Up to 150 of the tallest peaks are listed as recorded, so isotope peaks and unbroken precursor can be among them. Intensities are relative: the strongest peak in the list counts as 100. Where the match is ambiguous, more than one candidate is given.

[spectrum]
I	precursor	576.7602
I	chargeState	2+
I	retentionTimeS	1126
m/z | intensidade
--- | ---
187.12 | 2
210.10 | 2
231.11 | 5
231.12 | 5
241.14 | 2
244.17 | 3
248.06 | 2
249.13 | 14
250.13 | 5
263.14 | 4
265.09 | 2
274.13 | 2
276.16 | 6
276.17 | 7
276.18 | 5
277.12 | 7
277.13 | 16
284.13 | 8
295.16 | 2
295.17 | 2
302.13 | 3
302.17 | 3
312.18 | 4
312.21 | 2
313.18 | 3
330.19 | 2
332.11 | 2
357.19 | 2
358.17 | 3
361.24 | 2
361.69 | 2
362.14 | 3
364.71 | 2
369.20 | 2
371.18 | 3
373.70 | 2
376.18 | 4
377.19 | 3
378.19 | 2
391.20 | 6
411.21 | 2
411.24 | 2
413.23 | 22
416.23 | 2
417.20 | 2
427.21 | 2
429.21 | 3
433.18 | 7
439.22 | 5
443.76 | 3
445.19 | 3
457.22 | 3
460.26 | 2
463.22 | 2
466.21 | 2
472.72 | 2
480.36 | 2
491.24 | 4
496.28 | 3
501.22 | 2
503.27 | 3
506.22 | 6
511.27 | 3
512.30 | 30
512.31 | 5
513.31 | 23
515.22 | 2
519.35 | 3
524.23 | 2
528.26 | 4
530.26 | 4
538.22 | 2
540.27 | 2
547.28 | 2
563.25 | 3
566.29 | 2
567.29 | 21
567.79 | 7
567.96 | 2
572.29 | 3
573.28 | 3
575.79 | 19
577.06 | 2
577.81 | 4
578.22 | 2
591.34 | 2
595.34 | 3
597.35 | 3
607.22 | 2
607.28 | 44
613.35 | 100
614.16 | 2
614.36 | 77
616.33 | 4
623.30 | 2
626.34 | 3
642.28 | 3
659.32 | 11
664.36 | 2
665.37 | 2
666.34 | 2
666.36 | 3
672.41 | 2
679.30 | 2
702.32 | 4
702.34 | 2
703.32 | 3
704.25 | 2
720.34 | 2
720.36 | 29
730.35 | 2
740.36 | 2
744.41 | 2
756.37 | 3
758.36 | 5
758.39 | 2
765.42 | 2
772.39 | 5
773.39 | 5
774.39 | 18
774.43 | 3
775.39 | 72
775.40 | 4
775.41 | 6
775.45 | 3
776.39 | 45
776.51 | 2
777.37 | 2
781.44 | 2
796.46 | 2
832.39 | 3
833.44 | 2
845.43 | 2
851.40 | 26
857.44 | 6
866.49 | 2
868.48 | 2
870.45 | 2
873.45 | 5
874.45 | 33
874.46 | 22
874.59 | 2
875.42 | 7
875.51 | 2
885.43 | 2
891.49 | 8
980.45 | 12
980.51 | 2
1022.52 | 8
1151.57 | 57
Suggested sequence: ATEMLTDDTR (99%)
PTMs: none
Chemical formula: C45H77N13O20S
Precursor error: -6.1 ppm
Bonds covered: 7 of 9
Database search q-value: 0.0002
Order taken from the database: A1-T2, T9-R10
Peak annotations:
607.28,y5
720.36,y6
851.40,y7
980.45,y8
284.13,b3-H2O
433.18,b4
276.17,y2
391.20,y3
506.22,y4
528.26,b5-H2O
302.13,b3
702.34,y6-H2O
417.20,y7-H2O++

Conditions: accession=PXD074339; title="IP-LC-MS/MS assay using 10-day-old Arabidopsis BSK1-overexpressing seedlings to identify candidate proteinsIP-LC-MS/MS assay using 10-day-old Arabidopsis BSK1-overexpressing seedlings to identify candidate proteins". The biological source of the sample is Arabidopsis thaliana. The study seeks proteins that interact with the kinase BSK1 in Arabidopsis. Recorded for this sample: material: seedlings; time: 10 days; extract: anti-GFP immunoprecipitation. The sample was digested using trypsin. How were the spectra acquired? On timsTOF Pro, using CID.